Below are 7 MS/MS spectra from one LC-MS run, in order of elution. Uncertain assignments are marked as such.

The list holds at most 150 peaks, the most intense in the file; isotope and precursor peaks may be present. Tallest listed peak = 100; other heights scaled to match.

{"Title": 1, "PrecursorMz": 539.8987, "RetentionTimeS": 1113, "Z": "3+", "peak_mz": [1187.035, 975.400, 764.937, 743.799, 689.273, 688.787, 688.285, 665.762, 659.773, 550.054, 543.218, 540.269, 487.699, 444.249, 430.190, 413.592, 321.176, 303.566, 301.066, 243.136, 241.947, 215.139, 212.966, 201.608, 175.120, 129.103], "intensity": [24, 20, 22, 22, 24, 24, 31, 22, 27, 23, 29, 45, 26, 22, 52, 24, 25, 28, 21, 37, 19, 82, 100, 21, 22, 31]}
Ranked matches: {"LEGSEQN[+0.9840]SHMAEER": "70%", "LEGSEQ[+0.9840]NSHMAEER": "5%"}
Peaks accounted for under the best match: 175.120 [y1] | 215.139 [a2] | 243.136 [b2] | 430.190 [y7(2+)] | 487.699 [y8(2+)] | 543.218 [y9-NH3(2+)] | 659.773 [y11(2+)] | 688.285 [y12(2+)] | 688.787 [y12(2+) iso1] | 743.799 [y13-H2O(2+)]

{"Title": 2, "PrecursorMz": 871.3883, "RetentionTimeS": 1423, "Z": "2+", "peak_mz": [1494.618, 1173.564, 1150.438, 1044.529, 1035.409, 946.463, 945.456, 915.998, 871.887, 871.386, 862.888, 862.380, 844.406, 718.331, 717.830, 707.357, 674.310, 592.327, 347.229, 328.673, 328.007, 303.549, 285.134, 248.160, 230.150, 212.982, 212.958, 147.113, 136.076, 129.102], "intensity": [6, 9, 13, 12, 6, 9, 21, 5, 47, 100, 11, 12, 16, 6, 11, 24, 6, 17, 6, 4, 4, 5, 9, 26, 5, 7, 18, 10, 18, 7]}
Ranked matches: {"GSYSC[+71.0371]EVTHDGSTVTK": "75%"}
Peaks accounted for: 129.102 [y1-H2O] | 136.076 [Imm-Y] | 147.113 [y1] | 230.150 [y2-H2O] | 248.160 [y2] | 347.229 [y3] | 592.327 [y6] | 674.310 [y12(2+)] | 707.357 [y7] | 717.830 [y13(2+)] | 718.331 [y13(2+) iso1] | 844.406 [y8] | 862.380 [precursor-H2O(2+)] | 862.888 [precursor-H2O(2+) iso1] | 871.386 [precursor(2+)] | 871.887 [precursor(2+) iso1] | 945.456 [y9] | 946.463 [y9 iso1] | 1035.409 [b9] | 1044.529 [y10] | 1150.438 [b10] | 1173.564 [y11] | 1494.618 [b14]

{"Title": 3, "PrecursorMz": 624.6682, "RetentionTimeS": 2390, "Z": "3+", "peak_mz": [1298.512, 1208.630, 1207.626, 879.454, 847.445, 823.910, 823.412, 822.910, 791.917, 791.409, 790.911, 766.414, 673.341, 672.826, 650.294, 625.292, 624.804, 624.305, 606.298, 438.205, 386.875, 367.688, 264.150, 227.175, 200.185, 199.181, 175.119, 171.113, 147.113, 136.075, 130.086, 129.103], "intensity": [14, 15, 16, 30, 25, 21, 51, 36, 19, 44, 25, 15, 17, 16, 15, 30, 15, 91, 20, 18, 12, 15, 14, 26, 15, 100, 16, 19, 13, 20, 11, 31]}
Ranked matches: {"ILGSGVHSSSVLHGM[+15.9949]VFK picked at isotope +1": "85%"}
Peaks accounted for: 129.103 [y1-H2O] | 130.086 [y1-NH3] | 147.113 [y1] | 171.113 [internal LG] | 199.181 [a2] | 200.185 [a2 iso1] | 227.175 [b2] | 367.688 [y6(2+)] | 790.911 [y16-CH4SO(2+)] | 791.409 [y16-CH4SO(2+) iso1] | 791.917 [y16-CH4SO(2+) iso2] | 822.910 [y16(2+)] | 823.412 [y16(2+) iso1] | 823.910 [y16(2+) iso2] | 847.445 [y7] | 879.454 [y17(2+)]

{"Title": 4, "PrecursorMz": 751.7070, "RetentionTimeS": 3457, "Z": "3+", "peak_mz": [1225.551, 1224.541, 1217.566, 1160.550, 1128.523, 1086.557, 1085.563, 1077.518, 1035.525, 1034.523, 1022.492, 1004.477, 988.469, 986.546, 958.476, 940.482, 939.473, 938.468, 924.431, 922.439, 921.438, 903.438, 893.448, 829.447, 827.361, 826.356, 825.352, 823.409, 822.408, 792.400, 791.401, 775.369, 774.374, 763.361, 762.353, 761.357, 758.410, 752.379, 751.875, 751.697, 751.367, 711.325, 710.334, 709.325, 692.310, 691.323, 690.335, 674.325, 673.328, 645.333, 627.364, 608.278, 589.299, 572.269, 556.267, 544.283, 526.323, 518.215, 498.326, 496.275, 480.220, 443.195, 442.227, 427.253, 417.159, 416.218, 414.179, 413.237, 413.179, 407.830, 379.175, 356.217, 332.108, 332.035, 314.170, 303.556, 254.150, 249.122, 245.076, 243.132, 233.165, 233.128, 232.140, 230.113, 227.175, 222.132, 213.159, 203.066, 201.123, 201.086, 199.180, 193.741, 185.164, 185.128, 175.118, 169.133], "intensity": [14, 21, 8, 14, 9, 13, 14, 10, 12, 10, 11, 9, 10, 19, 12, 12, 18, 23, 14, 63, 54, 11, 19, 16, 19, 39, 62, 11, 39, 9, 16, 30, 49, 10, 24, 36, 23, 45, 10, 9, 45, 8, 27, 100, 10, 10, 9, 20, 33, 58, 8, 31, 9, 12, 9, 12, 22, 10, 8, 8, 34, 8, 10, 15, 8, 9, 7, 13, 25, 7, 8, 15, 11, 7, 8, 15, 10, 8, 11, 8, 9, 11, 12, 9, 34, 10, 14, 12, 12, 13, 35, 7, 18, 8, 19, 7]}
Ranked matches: {"LLEAVTSQSVSDEAITQTM[+15.9949]GR picked at isotope +1": "98%"}
Peaks accounted for: 175.118 [y1] | 199.180 [a2] | 227.175 [b2] | 232.140 [y2] | 314.170 [internal LEA] | 332.108 [internal SDE] | 356.217 [b3] | 379.175 [y3] | 413.237 [internal LEAV] | 427.253 [b4] | 480.220 [y4] | 498.326 [a5] | 526.323 [b5] | 544.283 [y5-CH4SO] | 608.278 [y5] | 627.364 [b6] | 645.333 [y6-CH4SO] | 691.323 [y6-H2O] | 692.310 [y6-NH3] | 709.325 [y6] | 710.334 [y6 iso1] | 751.367 [precursor(3+)] | 751.697 [precursor(3+) iso1] | 758.410 [y7-CH4SO] | 822.408 [y7] | 823.409 [y7 iso1] | 829.447 [y8-CH4SO] | 893.448 [y8] | 1004.477 [y9-H2O] | 1022.492 [y9] | 1160.550 [y11-CH4SO] | 1224.541 [y11] | 1225.551 [y11 iso1]

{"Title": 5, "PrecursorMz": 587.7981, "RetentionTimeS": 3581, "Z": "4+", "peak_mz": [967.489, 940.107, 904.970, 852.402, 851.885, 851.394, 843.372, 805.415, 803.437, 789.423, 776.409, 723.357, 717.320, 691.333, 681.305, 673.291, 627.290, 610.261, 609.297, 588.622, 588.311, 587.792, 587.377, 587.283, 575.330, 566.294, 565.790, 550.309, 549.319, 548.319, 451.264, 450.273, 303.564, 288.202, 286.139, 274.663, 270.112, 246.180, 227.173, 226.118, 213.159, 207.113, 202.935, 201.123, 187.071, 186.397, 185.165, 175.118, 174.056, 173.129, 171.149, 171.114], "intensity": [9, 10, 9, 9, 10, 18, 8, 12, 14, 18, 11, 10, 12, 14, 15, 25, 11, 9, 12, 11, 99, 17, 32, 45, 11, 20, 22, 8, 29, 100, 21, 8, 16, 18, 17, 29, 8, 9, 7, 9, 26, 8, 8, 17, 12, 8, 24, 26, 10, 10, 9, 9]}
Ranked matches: {"W[+3.9949]AHLDIAGVM[+15.9949]TNKDEVPYLR": "35%"}
Peaks accounted for: 175.118 [y1] | 274.663 [y4(2+)] | 288.202 [y2] | 451.264 [y3] | 548.319 [y4] | 549.319 [y4 iso1] | 587.792 [precursor(4+)] | 627.290 [b5] | 691.333 [y11(2+)] | 851.394 [b15(2+)] | 967.489 [b9]

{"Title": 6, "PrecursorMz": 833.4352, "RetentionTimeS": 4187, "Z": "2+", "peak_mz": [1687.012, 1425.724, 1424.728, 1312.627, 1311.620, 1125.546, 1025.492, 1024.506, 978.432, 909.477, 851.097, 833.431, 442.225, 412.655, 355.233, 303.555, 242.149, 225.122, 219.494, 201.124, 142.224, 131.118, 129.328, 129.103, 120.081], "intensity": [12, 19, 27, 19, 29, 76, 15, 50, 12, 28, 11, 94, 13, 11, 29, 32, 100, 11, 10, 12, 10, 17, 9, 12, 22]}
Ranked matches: {"LQLWTN[+0.9840]GSVAYSVAR": "90%"}
Error: +2.2 ppm
Peaks accounted for: 225.122 [b2-NH3] | 242.149 [b2] | 355.233 [b3] | 833.431 [precursor(2+)] | 909.477 [y9] | 1024.506 [y10] | 1125.546 [y11] | 1311.620 [y12] | 1312.627 [y12 iso1] | 1424.728 [y13] | 1425.724 [y13 iso1]

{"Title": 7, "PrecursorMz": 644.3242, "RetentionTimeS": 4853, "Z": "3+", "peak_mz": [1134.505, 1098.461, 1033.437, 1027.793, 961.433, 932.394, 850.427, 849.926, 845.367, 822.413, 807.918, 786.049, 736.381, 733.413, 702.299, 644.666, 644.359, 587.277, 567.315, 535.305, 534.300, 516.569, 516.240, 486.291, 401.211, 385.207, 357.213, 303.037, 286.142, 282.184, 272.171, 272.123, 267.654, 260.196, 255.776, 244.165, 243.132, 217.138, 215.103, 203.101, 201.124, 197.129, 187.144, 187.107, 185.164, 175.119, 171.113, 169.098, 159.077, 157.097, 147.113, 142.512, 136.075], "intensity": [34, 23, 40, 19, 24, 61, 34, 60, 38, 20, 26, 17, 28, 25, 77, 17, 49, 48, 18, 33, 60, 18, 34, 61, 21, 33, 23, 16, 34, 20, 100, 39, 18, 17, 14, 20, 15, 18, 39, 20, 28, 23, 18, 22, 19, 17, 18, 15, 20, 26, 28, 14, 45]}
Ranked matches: {"VDGLVSLLTTSE[+14.0157]DADEPR": "90%"}
Error: -1.2 ppm
Peaks accounted for: 171.113 [internal GL] | 175.119 [y1] | 187.107 [a2] | 201.124 [internal SL] | 203.101 [internal TT] | 215.103 [b2] | 272.123 [b3] | 272.171 [y2] | 357.213 [a4] | 385.207 [b4] | 401.211 [y3] | 516.240 [y4] | 587.277 [y5] | 702.299 [y6] | 845.367 [y7] | 849.926 [y16-H2O(2+)] | 850.427 [y16-H2O(2+) iso1] | 932.394 [y8] | 1033.437 [y9]

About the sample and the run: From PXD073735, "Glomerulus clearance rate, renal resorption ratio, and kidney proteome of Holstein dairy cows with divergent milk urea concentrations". organism=Bos taurus. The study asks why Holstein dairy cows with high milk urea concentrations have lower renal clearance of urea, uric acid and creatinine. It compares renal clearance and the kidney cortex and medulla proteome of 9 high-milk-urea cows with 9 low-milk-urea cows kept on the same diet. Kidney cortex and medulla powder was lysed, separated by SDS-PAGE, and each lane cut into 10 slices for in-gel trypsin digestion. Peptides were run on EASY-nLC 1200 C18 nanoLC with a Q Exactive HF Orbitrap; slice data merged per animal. Protease for the digest: trypsin. Acquired on Q Exactive HF.